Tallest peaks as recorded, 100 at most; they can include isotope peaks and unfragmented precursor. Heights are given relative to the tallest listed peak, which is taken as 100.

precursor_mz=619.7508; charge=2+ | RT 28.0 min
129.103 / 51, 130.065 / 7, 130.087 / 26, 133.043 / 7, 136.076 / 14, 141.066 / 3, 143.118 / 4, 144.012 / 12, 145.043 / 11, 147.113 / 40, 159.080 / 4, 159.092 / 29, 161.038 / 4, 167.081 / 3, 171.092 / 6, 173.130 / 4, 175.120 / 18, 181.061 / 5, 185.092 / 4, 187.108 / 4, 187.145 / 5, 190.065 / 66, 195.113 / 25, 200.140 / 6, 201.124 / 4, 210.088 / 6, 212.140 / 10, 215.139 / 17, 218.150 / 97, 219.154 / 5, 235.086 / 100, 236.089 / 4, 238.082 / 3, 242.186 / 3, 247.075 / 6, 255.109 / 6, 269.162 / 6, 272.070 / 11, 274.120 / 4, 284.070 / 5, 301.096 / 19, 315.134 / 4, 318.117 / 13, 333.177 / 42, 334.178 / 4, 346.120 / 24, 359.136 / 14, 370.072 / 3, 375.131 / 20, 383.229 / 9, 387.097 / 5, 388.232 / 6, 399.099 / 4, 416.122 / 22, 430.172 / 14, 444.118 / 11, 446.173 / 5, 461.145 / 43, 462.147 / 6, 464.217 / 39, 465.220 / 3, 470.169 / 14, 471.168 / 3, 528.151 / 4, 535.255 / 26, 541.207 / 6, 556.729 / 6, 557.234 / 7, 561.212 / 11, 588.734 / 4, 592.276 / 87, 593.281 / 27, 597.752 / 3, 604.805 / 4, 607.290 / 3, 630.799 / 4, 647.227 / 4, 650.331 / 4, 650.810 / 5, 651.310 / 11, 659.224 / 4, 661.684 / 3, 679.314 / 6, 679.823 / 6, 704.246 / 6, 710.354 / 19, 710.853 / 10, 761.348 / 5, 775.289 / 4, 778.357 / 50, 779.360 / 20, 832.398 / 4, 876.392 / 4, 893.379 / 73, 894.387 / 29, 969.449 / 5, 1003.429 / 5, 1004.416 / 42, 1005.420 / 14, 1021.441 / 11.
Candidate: [+57.0215]-C[+57.0215]QDWGAMDAK
Certainty: favoured, 75%
Close rivals: none of these - outside chance, 25%
Peak identities: 147.113 = y(1) | 218.150 = y(2) | 333.177 = y(3) | 464.217 = y(4) | 535.255 = y(5) | 592.276 = y(6) | 778.357 = y(7) | 893.379 = y(8) | 1021.441 = y(9) | 346.120 = b(2) | 461.145 = b(3) | 647.227 = b(4) | 704.246 = b(5) | 775.289 = b(6) | 129.103 = y(1)-H2O | 130.087 = y(1)-NH3 | 200.140 = y(2)-H2O | 201.124 = y(2)-NH3 | 1003.429 = y(9)-H2O | 1004.416 = y(9)-NH3 | 444.118 = b(3)-NH3 | 190.065 = a(1) | 247.075 = internal-MD | 359.136 = internal-DWG | 375.131 = internal-GAMD | 430.172 = internal-QDW | 133.043 = immonium C(cam) | 159.092 = immonium W | 219.154 = y(2) isotope | 334.178 = y(3) isotope | 462.147 = b(3) isotope | 465.220 = y(4) isotope | 593.281 = y(6) isotope | 779.360 = y(7) isotope | 894.387 = y(8) isotope | 1005.420 = y(9)-NH3 isotope

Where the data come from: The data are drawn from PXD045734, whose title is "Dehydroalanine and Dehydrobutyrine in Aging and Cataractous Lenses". Sample source (organism): Homo sapiens. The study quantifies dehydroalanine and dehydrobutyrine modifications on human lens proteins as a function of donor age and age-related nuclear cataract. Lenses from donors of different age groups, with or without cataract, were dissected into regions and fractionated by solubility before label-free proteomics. The sample was digested using trypsin. Data were collected with HCD fragmentation on Q Exactive.